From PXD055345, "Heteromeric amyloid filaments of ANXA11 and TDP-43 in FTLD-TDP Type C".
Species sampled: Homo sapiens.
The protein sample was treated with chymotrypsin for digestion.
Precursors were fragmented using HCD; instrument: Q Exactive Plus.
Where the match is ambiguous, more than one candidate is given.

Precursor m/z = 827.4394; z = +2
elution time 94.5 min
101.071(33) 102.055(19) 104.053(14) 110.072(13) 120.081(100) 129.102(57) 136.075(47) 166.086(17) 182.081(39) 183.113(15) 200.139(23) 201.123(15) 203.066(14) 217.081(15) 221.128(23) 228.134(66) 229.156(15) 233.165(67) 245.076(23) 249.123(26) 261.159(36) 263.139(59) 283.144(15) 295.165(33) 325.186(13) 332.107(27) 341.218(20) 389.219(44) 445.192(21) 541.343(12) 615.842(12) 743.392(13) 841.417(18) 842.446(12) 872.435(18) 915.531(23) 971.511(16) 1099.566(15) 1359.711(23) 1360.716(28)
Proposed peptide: FLQVKEGILSDEIY
Conf.: high, 90%
Molecular formula: C77H120N16O24
Calculated monoisotopic mass: 1652.8661 Da
Mass error: -1.1 ppm
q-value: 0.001
Species: Homo sapiens
Order taken from the database: F1-L2, V4-I8, L9-D11
Peak identities:
120.081,Imm-F
233.165,a2
136.075,Imm-Y
389.219,b3
182.081,y1
261.159,b2
101.071,Imm-Q
295.165,y2
1360.716,b12 isotope
332.107,internal-SDE
1359.711,b12
915.531,b8
445.192,internal-LSDE
341.218,internal-LQV
102.055,Imm-E
615.842,b11++